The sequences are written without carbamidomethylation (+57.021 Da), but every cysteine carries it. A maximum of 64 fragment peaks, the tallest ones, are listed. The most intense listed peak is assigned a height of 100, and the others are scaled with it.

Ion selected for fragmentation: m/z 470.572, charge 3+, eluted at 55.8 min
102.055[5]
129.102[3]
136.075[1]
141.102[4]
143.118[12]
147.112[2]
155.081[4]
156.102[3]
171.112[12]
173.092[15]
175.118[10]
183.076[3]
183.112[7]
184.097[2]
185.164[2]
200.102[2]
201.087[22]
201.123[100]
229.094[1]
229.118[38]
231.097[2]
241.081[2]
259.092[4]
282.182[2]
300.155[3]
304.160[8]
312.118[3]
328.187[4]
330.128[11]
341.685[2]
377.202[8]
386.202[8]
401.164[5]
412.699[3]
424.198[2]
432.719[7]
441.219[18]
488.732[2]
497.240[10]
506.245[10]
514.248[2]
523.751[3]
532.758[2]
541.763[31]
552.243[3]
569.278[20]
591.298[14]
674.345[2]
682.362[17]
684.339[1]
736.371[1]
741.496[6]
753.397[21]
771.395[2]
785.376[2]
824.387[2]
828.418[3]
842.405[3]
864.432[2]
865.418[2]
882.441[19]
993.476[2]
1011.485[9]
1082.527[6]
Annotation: y(1) (175.118) | y(2) (304.160) | y(3) (441.219) | y(4) (569.278) | y(5) (682.362) | y(5)^2 (341.685) | y(6) (753.397) | y(6)^2 (377.202) | y(7) (882.441) | y(8) (1011.485) | y(8)^2 (506.245) | y(9) (1082.527) | y(9)^2 (541.763) | y(10)^2 (591.298) | b(2) (229.118) | b(3) (328.187) | y(6)-17 (736.371) | y(7)-18 (864.432) | y(7)-17 (865.418) | y(7)-18^2 (432.719) | y(8)-18 (993.476) | y(8)-18^2 (497.240) | y(9)-18^2 (532.758) | a(2) (201.123) | int. VA-28 (143.118) | int. VA (171.112) | int. AE-28 (173.092) | int. AE-18 (183.076) | int. AE (201.087) | int. EE-28 (231.097) | int. EE-18 (241.081) | int. EE (259.092) | int. VAE (300.155) | int. AEE-18 (312.118) | int. AEE (330.128) | int. AEEA (401.164) | Imm-E (102.055)
Peptide candidates:
  DLVAEEALQHER | confident, 99%
Modifications: none
Elemental formula: C59H96N18O22
Matched intensity: 86%
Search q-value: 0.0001
Order taken from the database: D1-L2

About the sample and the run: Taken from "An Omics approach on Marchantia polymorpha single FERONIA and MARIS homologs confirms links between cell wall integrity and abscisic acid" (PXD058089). The sample analysed here came from Marchantia polymorpha. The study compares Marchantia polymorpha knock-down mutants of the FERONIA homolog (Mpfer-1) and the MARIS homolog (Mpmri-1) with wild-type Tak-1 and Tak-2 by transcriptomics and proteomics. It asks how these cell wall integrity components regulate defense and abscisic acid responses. Recorded for this sample: run type: fraction series; material: thallus with rhizoids; pooled conditions: Tak-1, Tak-2, Mpfer-1, Mpmri-1; extract: strong cation exchange fractionation; fraction: SCX fraction 7. Proteins were proteolysed with trypsin. Instrument: Q Exactive Plus, HCD.